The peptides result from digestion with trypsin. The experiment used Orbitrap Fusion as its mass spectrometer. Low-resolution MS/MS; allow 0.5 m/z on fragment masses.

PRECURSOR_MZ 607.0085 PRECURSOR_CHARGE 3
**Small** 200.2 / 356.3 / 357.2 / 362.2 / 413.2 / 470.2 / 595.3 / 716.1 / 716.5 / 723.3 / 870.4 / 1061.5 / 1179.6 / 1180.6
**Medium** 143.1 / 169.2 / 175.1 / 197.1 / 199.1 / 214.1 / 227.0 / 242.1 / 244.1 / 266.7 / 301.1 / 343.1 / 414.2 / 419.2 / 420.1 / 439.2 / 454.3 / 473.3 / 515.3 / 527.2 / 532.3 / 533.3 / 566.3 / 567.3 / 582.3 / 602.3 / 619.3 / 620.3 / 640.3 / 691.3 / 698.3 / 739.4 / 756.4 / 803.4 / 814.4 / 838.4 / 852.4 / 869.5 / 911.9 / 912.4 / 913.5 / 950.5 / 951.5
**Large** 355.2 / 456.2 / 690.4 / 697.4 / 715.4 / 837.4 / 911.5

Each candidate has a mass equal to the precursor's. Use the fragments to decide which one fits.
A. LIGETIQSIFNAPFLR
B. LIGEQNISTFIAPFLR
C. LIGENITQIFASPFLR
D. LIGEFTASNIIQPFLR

Choice C, LIGENITQIFASPFLR.

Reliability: 99%
Identified fragments:
175.1  y1+
199.1  a2+
227.0  b2+
266.7  y4++
413.2  b4+
419.2  y7++
515.3  y4-NH3+
527.2  b5+
532.3  y4+
533.3  y4+ isotope
602.3  y5-NH3+
619.3  y5+
620.3  y5+ isotope
640.3  b6+
690.4  y6+
691.3  y6+ isotope
723.3  b7-H2O+
814.4  b15-H2O++ or b15-NH3++
837.4  y7+
838.4  y7+ isotope
852.4  b8-NH3+
869.5  b8+
870.4  b8+ isotope
950.5  y8+
951.5  y8+ isotope
1179.6  y10+